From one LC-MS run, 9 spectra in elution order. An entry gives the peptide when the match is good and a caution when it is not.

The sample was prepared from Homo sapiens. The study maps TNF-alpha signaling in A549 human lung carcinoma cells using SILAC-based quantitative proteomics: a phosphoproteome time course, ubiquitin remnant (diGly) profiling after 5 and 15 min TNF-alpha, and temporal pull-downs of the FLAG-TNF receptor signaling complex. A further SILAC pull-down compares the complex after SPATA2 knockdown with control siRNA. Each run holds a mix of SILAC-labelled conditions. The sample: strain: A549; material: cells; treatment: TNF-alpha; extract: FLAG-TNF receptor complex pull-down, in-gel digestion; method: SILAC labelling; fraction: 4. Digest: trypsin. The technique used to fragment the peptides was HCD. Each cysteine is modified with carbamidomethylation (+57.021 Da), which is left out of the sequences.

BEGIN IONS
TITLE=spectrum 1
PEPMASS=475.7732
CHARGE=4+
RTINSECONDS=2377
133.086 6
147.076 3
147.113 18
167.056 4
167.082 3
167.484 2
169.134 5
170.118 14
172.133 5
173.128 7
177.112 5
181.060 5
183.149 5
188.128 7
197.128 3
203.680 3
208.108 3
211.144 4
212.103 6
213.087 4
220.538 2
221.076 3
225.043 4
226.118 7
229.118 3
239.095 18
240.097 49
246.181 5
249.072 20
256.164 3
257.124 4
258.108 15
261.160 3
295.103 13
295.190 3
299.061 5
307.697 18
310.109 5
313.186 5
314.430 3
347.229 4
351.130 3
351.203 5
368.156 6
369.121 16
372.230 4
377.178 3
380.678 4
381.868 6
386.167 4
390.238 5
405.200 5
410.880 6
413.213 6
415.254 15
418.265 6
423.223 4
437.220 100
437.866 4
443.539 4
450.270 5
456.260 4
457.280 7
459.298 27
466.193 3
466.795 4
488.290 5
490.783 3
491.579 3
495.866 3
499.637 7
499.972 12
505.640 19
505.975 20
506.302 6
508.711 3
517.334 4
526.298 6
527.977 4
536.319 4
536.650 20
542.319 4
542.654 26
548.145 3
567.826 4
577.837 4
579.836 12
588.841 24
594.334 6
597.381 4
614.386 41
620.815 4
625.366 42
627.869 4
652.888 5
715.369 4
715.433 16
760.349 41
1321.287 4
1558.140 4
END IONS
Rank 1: [Acetyl]-SQQPLKPQVHTPVATVK
Probability: 0.99
Other contenders: -
Modifications: acetylation on the N-terminus; Precursor mass error: +3.1 ppm; Share of listed intensity explained: 29%; Bond coverage: 11 of 16; Protein match: SCY1-like protein 2 (SCYL2, Q6P3W7); Protein's organism: Homo sapiens; Order not fixed by the main ion series: S1-Q2, P4-L5, P7-H10
What each peak is: 147.113 [y(1)], 246.181 [y(2)], 347.229 [y(3)], 418.265 [y(4)], 517.334 [y(5)], 614.386 [y(6)], 307.697 [y(6)(2+)], 715.433 [y(7)], 588.841 [y(11)(2+)], 652.888 [y(12)(2+)], 505.640 [y(14)(3+)], 258.108 [b(2)], 386.167 [b(3)], 579.836 [y(11)-H2O(2+)], 240.097 [b(2)-H2O], 368.156 [b(3)-H2O], 466.193 [b(4)-NH3], 505.975 [y(14)(3+) 13C]

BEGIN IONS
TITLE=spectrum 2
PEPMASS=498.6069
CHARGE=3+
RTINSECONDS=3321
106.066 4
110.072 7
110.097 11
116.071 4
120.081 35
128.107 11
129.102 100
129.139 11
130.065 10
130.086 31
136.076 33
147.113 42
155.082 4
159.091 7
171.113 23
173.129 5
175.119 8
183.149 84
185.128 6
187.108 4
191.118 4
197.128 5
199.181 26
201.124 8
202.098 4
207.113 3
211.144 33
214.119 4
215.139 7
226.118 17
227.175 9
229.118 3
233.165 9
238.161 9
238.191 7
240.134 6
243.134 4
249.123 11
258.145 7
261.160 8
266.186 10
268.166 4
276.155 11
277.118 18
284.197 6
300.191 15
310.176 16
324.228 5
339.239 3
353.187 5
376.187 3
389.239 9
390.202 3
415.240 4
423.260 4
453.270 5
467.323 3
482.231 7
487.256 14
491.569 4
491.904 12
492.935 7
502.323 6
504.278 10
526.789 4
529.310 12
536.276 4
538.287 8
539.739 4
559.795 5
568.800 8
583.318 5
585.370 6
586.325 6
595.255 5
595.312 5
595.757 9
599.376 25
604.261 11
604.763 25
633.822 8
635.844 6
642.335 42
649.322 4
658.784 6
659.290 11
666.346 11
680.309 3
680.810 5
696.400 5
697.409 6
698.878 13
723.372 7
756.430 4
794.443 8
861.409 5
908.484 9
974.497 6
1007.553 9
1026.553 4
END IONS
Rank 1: PIFEVNKQDIYK
Probability: 0.99
Other contenders: -
Modifications: none; Precursor mass error: +4.2 ppm; Share of listed intensity explained: 49%; Bond coverage: 11 of 11; Protein match: SCY1-like protein 2 (SCYL2, Q6P3W7); Protein's organism: Homo sapiens; Order not fixed by the main ion series: none
What each peak is: 147.113 [y(1)], 310.176 [y(2)], 423.260 [y(3)], 538.287 [y(4)], 666.346 [y(5)], 794.443 [y(6)], 908.484 [y(7)], 1007.553 [y(8)], 504.278 [y(8)(2+)], 568.800 [y(9)(2+)], 642.335 [y(10)(2+)], 698.878 [y(11)(2+)], 211.144 [b(2)], 487.256 [b(4)], 586.325 [b(5)], 536.276 [b(9)(2+)], 129.102 [y(1)-H2O], 130.086 [y(1)-NH3], 649.322 [y(5)-NH3], 559.795 [y(9)-H2O(2+)], 633.822 [y(10)-NH3(2+)], 183.149 [a(2)], 492.935 [precursor-NH3(3+)], 376.187 [internal-FEV], 390.202 [internal-IFE], 120.081 [imm(F)], 136.076 [imm(Y)]

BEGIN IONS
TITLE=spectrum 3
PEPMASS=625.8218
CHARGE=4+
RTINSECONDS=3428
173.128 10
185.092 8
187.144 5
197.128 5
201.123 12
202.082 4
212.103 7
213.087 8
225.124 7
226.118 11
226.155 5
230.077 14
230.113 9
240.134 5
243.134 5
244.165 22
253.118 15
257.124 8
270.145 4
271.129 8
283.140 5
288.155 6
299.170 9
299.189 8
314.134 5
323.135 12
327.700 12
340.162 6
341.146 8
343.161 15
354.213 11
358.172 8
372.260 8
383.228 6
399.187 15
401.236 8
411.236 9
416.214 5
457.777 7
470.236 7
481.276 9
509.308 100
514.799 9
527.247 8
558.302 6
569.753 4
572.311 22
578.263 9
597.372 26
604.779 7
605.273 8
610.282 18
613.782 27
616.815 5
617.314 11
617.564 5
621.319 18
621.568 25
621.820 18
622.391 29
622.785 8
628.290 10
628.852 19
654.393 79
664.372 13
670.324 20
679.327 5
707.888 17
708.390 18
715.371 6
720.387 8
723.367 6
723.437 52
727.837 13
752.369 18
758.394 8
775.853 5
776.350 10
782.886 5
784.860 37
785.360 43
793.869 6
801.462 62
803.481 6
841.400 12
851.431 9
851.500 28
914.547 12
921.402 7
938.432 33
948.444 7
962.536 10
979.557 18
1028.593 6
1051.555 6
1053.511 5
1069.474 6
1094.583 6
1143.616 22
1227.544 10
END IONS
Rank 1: QTQQRPTDMSALN[Deamidated]NLFGPQKPK
Probability: 0.95
Other contenders: -
Modifications: deamidation on N13; Precursor mass error: +1.6 ppm; Share of listed intensity explained: 58%; Bond coverage: 13 of 21; Protein match: SCY1-like protein 2 (SCYL2, Q6P3W7); Protein's organism: Homo sapiens; Order not fixed by the main ion series: Q1-T2, Q4-M9, P18-Q19, P21-K22
What each peak is: 244.165 [y(2)], 372.260 [y(3)], 597.372 [y(5)], 299.189 [y(5)(2+)], 654.393 [y(6)], 327.700 [y(6)(2+)], 801.462 [y(7)], 401.236 [y(7)(2+)], 914.547 [y(8)], 457.777 [y(8)(2+)], 1028.593 [y(9)], 514.799 [y(9)(2+)], 1143.616 [y(10)], 572.311 [y(10)(2+)], 628.852 [y(11)(2+)], 664.372 [y(12)(2+)], 707.888 [y(13)(2+)], 230.113 [b(2)], 358.172 [b(3)], 622.785 [b(11)(2+)], 679.327 [b(12)(2+)], 793.869 [b(14)(2+)], 226.155 [y(2)-H2O], 212.103 [b(2)-H2O], 213.087 [b(2)-NH3], 340.162 [b(3)-H2O], 341.146 [b(3)-NH3], 938.432 [b(8)-NH3], 1069.474 [b(9)-NH3], 578.263 [b(10)-H2O(2+)], 1227.544 [b(11)-NH3], 613.782 [b(11)-H2O(2+)], 670.324 [b(12)-H2O(2+)], 727.837 [b(13)-H2O(2+)], 784.860 [b(14)-H2O(2+)], 841.400 [b(15)-H2O(2+)], 621.319 [precursor-H2O(4+)], 621.568 [precursor-NH3(4+)], 202.082 [internal-N[Deamidated]N-CO], 226.118 [internal-PQ], 230.077 [internal-N[Deamidated]N], 257.124 [internal-QQ], 283.140 [internal-GPQ], 314.134 [internal-PTD], 343.161 [internal-LN[Deamidated]N], 354.213 [internal-PQK], 411.236 [internal-GPQK], 470.236 [internal-RPTD], 621.820 [precursor-NH3(4+) 13C], 708.390 [y(13)(2+) 13C], 785.360 [b(14)-H2O(2+) 13C]

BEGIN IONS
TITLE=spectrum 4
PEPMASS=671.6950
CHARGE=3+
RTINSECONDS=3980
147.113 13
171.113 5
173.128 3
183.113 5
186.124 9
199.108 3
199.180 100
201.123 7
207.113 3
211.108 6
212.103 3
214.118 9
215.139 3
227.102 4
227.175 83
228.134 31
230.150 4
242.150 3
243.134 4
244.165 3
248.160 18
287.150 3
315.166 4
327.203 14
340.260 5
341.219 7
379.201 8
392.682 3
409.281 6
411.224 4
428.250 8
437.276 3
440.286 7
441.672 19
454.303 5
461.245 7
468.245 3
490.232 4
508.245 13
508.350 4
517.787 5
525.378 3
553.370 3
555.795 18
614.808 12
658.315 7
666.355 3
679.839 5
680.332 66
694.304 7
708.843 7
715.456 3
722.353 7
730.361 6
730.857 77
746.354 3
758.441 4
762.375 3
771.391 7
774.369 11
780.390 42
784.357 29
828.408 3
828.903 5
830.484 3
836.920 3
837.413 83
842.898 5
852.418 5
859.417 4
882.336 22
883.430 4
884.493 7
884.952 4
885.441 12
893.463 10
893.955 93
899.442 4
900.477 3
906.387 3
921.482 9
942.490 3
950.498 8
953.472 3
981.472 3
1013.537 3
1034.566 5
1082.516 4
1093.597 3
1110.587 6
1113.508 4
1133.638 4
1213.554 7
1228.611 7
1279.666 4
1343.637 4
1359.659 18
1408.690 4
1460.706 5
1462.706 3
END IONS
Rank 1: LLLNVTPTVRPDADQ[Deamidated]MTK
Probability: 0.99
Other contenders: -
Modifications: deamidation on Q15; Precursor mass error: +1.0 ppm; Share of listed intensity explained: 70%; Bond coverage: 12 of 17; Protein match: SCY1-like protein 2 (SCYL2, Q6P3W7); Protein's organism: Homo sapiens; Order not fixed by the main ion series: P7-R10, P11-D12, A13-D14
What each peak is: 147.113 [y(1)], 248.160 [y(2)], 379.201 [y(3)], 508.245 [y(4)], 694.304 [y(6)], 906.387 [y(8)], 1359.659 [y(12)], 680.332 [y(12)(2+)], 1460.706 [y(13)], 730.857 [y(13)(2+)], 780.390 [y(14)(2+)], 837.413 [y(15)(2+)], 893.955 [y(16)(2+)], 950.498 [y(17)(2+)], 227.175 [b(2)], 340.260 [b(3)], 454.303 [b(4)], 553.370 [b(5)], 230.150 [y(2)-H2O], 490.232 [y(4)-H2O], 771.391 [y(14)-H2O(2+)], 828.408 [y(15)-H2O(2+)], 828.903 [y(15)-NH3(2+)], 884.952 [y(16)-H2O(2+)], 885.441 [y(16)-NH3(2+)], 437.276 [b(4)-NH3], 199.180 [a(2)], 525.378 [a(5)], 171.113 [internal-TP-CO], 173.128 [internal-VT-CO], 183.113 [internal-VT-H2O], 186.124 [internal-NV-CO], 199.108 [internal-TP], 201.123 [internal-VT], 214.118 [internal-NV], 228.134 [internal-LN], 315.166 [internal-NVT], 327.203 [internal-LNV], 341.219 [internal-LLN], 428.250 [internal-LNVT], 440.286 [internal-LLNV], 666.355 [internal-PTVRPD]

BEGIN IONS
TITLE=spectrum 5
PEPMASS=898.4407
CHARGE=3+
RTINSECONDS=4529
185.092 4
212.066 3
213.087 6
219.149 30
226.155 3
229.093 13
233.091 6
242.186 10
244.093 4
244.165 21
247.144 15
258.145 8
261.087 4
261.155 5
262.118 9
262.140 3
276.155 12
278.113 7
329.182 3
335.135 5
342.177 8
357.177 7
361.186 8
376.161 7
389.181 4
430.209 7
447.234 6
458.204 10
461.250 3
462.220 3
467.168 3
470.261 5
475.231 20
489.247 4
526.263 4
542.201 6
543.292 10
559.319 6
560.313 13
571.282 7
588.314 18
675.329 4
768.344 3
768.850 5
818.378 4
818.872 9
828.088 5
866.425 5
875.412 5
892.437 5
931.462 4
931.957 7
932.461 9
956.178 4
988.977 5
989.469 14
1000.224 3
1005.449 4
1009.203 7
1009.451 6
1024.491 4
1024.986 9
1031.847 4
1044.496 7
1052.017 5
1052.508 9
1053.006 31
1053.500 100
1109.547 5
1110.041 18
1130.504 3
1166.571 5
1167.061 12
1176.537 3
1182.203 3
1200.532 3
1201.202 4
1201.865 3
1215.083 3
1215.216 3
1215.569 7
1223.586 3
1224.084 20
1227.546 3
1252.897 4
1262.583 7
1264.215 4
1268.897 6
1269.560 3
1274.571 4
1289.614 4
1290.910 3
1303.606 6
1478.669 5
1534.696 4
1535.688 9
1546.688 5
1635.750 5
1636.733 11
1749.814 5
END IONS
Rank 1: VFNNIGADLLTGSESENKEDGLQ[Deamidated]NK
Probability: 0.55
Other contenders: VFNNIGADLLTGSESENKEDGLQN[Deamidated]K [0.45]
Protein match: SCY1-like protein 2 (SCYL2, Q6P3W7); Protein's organism: Homo sapiens
What each peak is for the leading candidate: 261.155 [y(2)], 560.313 [y(5)], 675.329 [y(6)], 932.461 [y(8)], 1262.583 [y(11)], 1478.669 [y(13)], 1535.688 [y(14)], 768.344 [y(14)(2+)], 1636.733 [y(15)], 818.872 [y(15)(2+)], 1749.814 [y(16)], 875.412 [y(16)(2+)], 931.957 [y(17)(2+)], 989.469 [y(18)(2+)], 1024.986 [y(19)(2+)], 1053.500 [y(20)(2+)], 1110.041 [y(21)(2+)], 1167.061 [y(22)(2+)], 1224.084 [y(23)(2+)], 247.144 [b(2)], 361.186 [b(3)], 475.231 [b(4)], 588.314 [b(5)], 1044.496 [y(20)-H2O(2+)], 1215.083 [y(23)-H2O(2+)], 1215.569 [y(23)-NH3(2+)], 458.204 [b(4)-NH3], 571.282 [b(5)-NH3], 219.149 [a(2)], 447.234 [a(4)], 892.437 [precursor-H2O(3+)], 229.093 [internal-NN], 244.093 [internal-EN], 258.145 [internal-KE], 262.118 [internal-FN], 342.177 [internal-NNI], 357.177 [internal-LQ[Deamidated]N], 376.161 [internal-FNN], 489.247 [internal-FNNI], 768.850 [y(14)(2+) 13C]

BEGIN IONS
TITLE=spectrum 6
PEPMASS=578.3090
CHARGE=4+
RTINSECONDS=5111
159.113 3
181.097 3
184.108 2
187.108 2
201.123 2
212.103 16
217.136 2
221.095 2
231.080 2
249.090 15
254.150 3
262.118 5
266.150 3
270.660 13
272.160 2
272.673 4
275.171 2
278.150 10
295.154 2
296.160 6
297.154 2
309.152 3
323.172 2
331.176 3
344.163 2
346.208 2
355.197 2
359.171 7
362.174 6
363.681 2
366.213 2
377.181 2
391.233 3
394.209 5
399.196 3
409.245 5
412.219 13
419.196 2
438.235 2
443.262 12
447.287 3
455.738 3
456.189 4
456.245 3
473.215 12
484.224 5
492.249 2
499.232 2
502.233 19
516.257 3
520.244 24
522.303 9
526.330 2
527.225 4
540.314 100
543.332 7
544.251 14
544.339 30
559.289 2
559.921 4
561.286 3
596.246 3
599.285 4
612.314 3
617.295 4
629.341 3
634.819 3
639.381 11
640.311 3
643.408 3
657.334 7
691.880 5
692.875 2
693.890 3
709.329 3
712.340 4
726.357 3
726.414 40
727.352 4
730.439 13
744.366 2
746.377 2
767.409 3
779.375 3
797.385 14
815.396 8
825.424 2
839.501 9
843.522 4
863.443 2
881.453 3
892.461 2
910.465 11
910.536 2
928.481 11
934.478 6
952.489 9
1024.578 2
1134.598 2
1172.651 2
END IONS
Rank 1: M[Oxidation]TLGTPPTLPNFNALSVPPAGAK
Probability: 0.99
Other contenders: -
Modifications: oxidation on M1; Precursor mass error: -0.9 ppm; Share of listed intensity explained: 67%; Bond coverage: 16 of 22; Protein match: SCY1-like protein 2 (SCYL2, Q6P3W7); Protein's organism: Homo sapiens; Order not fixed by the main ion series: M1-T2, P7-T8, P10-F12, G21-K23
What each peak is: 275.171 [y(3)], 346.208 [y(4)], 443.262 [y(5)], 540.314 [y(6)], 270.660 [y(6)(2+)], 639.381 [y(7)], 726.414 [y(8)], 839.501 [y(9)], 910.536 [y(10)], 1024.578 [y(11)], 691.880 [y(14)(2+)], 249.090 [b(2)], 362.174 [b(3)], 419.196 [b(4)], 520.244 [b(5)], 617.295 [b(6)], 815.396 [b(8)], 928.481 [b(9)], 201.123 [y(2)-NH3], 355.197 [y(8)-NH3(2+)], 231.080 [b(2)-H2O], 344.163 [b(3)-H2O], 456.245 [b(5)-CH4SO], 502.233 [b(5)-H2O], 599.285 [b(6)-H2O], 797.385 [b(8)-H2O], 910.465 [b(9)-H2O], 221.095 [a(2)], 492.249 [a(5)], 159.113 [internal-SV-CO], 184.108 [internal-PN-CO], 187.108 [internal-SV], 212.103 [internal-PN], 254.150 [internal-TLG-H2O], 262.118 [internal-NF], 266.150 [internal-PPA], 272.160 [internal-TLG], 278.150 [internal-TPP-H2O], 296.160 [internal-TPP], 297.154 [internal-PAGA], 323.172 [internal-PPAG], 359.171 [internal-PNF], 394.209 [internal-PPAGA], 409.245 [internal-PPTL], 473.215 [internal-PNFN], 544.251 [internal-PNFNA], 657.334 [internal-PNFNAL]

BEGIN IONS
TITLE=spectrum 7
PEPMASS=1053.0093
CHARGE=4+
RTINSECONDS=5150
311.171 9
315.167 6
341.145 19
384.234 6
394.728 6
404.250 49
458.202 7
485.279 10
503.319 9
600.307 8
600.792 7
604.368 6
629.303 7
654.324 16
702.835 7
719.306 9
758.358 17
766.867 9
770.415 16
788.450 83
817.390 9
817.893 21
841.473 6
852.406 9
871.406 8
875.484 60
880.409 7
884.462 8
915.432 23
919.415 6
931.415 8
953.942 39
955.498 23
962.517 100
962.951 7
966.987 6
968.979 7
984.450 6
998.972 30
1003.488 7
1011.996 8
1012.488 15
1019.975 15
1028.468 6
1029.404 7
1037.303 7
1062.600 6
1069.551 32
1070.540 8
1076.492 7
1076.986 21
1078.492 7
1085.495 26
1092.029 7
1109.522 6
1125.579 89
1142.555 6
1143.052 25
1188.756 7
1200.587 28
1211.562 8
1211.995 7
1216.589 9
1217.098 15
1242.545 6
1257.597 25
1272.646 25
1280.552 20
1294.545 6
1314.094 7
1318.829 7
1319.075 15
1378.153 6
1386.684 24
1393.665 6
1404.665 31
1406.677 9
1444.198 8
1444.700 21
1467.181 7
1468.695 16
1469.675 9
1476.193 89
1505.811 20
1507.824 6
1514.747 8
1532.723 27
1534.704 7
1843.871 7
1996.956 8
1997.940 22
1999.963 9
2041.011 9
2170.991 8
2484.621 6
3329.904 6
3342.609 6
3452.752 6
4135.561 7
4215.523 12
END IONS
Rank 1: RNLTN[Deamidated]GLNANMGFQTSGFNMPVNTNQNFYSSPSTVGVTK
Probability: 0.90
Other contenders: -
Modifications: deamidation on N5; Precursor mass error: +9.2 ppm; Share of listed intensity explained: 61%; Bond coverage: 27 of 38; Protein match: SCY1-like protein 2 (SCYL2, Q6P3W7); Protein's organism: Homo sapiens; Order not fixed by the main ion series: R1-L3, G6-L7, S16-G17, P21-V22, N23-N25, P32-S33, G36-K39
What each peak is: 404.250 [y(4)], 503.319 [y(5)], 604.368 [y(6)], 788.450 [y(8)], 394.728 [y(8)(2+)], 875.484 [y(9)], 962.517 [y(10)], 1125.579 [y(11)], 1272.646 [y(12)], 1386.684 [y(13)], 1514.747 [y(14)], 1843.871 [y(17)], 1143.052 [y(21)(2+)], 1216.589 [y(22)(2+)], 384.234 [b(3)], 485.279 [b(4)], 600.307 [b(5)], 770.415 [b(7)], 884.462 [b(8)], 955.498 [b(9)], 1069.551 [b(10)], 1200.587 [b(11)], 600.792 [b(11)(2+)], 1257.597 [b(12)], 629.303 [b(12)(2+)], 1404.665 [b(13)], 702.835 [b(13)(2+)], 1532.723 [b(14)], 766.867 [b(14)(2+)], 817.390 [b(15)(2+)], 962.951 [b(18)(2+)], 1019.975 [b(19)(2+)], 1085.495 [b(20)(2+)], 1011.996 [y(19)-NH3(2+)], 758.358 [b(14)-NH3(2+)], 852.406 [b(16)-NH3(2+)], 880.409 [b(17)-H2O(2+)], 953.942 [b(18)-H2O(2+)], 1076.492 [b(20)-H2O(2+)], 1076.986 [b(20)-NH3(2+)], 311.171 [internal-PVN], 315.167 [internal-VNT], 458.202 [internal-NTNQ], 654.324 [internal-PVNTNQ], 1217.098 [y(22)(2+) 13C]

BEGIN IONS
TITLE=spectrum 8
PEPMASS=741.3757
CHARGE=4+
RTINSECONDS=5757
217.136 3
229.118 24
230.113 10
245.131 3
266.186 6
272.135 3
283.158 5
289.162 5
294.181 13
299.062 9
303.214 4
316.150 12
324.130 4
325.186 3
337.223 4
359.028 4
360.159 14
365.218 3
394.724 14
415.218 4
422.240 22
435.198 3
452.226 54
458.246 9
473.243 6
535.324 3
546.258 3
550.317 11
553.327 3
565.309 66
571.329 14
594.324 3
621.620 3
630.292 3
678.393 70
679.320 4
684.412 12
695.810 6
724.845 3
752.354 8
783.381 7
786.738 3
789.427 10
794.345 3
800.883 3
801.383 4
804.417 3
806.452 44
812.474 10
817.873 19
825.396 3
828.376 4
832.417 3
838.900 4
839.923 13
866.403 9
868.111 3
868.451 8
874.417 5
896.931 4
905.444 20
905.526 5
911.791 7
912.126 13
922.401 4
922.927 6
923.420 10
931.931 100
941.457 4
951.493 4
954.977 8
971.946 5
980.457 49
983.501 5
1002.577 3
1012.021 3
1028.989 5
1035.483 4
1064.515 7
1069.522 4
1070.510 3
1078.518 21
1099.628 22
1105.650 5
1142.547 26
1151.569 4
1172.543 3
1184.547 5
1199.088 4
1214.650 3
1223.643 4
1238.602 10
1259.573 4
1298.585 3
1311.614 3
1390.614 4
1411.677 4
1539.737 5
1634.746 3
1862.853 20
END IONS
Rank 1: DLMLMSHLQDNIQHADPPVQILYNR as its M+1 isotope
Probability: 0.90
Other contenders: -
Modifications: none; Share of listed intensity explained: 70%; Bond coverage: 21 of 24; Order not fixed by the main ion series: D1-L2, S6-H7, N24-R25
What each peak is: 289.162 [y(2)], 452.226 [y(3)], 565.309 [y(4)], 283.158 [y(4)(2+)], 678.393 [y(5)], 806.452 [y(6)], 905.526 [y(7)], 1002.577 [y(8)], 1099.628 [y(9)], 550.317 [y(9)(2+)], 1214.650 [y(10)], 786.738 [y(20)(3+)], 868.111 [y(22)(3+)], 911.791 [y(23)(3+)], 229.118 [b(2)], 360.159 [b(3)], 473.243 [b(4)], 828.376 [b(7)], 941.457 [b(8)], 1069.522 [b(9)], 1184.547 [b(10)], 1298.585 [b(11)], 1411.677 [b(12)], 1539.737 [b(13)], 838.900 [b(14)(2+)], 874.417 [b(15)(2+)], 1862.853 [b(16)], 931.931 [b(16)(2+)], 621.620 [b(16)(3+)], 980.457 [b(17)(2+)], 1028.989 [b(18)(2+)], 1078.518 [b(19)(2+)], 1142.547 [b(20)(2+)], 1199.088 [b(21)(2+)], 272.135 [y(2)-NH3], 435.198 [y(3)-NH3], 789.427 [y(6)-NH3], 922.927 [b(16)-H2O(2+)], 923.420 [b(16)-NH3(2+)], 971.946 [b(17)-NH3(2+)], 217.136 [internal-LM-CO], 245.131 [internal-LM], 294.181 [internal-PPV], 324.130 [internal-HAD], 325.186 [internal-PVQ], 422.240 [internal-PPVQ], 535.324 [internal-PPVQI], 868.451 [y(22)(3+) 13C], 912.126 [y(23)(3+) 13C]

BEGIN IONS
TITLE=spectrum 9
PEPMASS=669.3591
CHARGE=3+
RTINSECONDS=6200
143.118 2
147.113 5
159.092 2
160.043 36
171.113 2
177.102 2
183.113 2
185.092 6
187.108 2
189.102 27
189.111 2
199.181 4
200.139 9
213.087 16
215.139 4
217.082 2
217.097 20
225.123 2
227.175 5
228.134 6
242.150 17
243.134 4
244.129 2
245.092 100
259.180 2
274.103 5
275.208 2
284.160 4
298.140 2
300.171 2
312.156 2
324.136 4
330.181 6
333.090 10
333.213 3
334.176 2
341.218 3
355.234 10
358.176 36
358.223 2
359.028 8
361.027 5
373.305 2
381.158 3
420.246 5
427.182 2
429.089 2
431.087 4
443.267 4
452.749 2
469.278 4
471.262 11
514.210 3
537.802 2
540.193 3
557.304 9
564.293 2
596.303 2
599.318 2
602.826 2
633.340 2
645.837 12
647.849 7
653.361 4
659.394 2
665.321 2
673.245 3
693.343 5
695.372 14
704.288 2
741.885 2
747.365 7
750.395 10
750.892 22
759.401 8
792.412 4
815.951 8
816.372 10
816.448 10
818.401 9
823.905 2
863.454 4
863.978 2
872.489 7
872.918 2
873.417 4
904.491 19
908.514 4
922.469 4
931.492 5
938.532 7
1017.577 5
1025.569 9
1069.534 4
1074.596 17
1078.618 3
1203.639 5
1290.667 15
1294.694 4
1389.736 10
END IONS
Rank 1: [Acetyl]-YGLLQVSEGLSFLHSSVK
Probability: 0.99
Other contenders: -
Modifications: acetylation on the N-terminus; Precursor mass error: +1.7 ppm; Share of listed intensity explained: 57%; Bond coverage: 13 of 17; Protein match: SCY1-like protein 2 (SCYL2, Q6P3W7); Protein's organism: Homo sapiens; Order not fixed by the main ion series: Y1-G2, S11-L13, S16-V17
What each peak is: 147.113 [y(1)], 333.213 [y(3)], 420.246 [y(4)], 557.304 [y(5)], 904.491 [y(8)], 452.749 [y(8)(2+)], 1017.577 [y(9)], 1074.596 [y(10)], 537.802 [y(10)(2+)], 1203.639 [y(11)], 1290.667 [y(12)], 645.837 [y(12)(2+)], 1389.736 [y(13)], 695.372 [y(13)(2+)], 759.401 [y(14)(2+)], 815.951 [y(15)(2+)], 872.489 [y(16)(2+)], 653.361 [y(6)-NH3], 750.395 [y(14)-H2O(2+)], 750.892 [y(14)-NH3(2+)], 863.978 [y(16)-NH3(2+)], 245.092 [b(2)-H2O], 358.176 [b(3)-H2O], 471.262 [b(4)-H2O], 599.318 [b(5)-H2O], 143.118 [internal-GL-CO], 171.113 [internal-GL], 187.108 [internal-VS], 199.181 [internal-LL-CO], 200.139 [internal-QV-CO], 217.082 [internal-SE], 227.175 [internal-LL], 228.134 [internal-QV], 242.150 [internal-LQ], 274.103 [internal-SEG], 341.218 [internal-LQV], 355.234 [internal-LLQ], 816.448 [y(15)(2+) 13C]
Likely also present: DKPSVFSGLLGFEDNFSSMNLDKK, 4+, precursor 669.58. Ions: 244.129 [b(2)], 275.208 [y(2)], 818.401 [b(8)], 922.469 [y(8)], 931.492 [b(9)], 1069.534 [y(9)]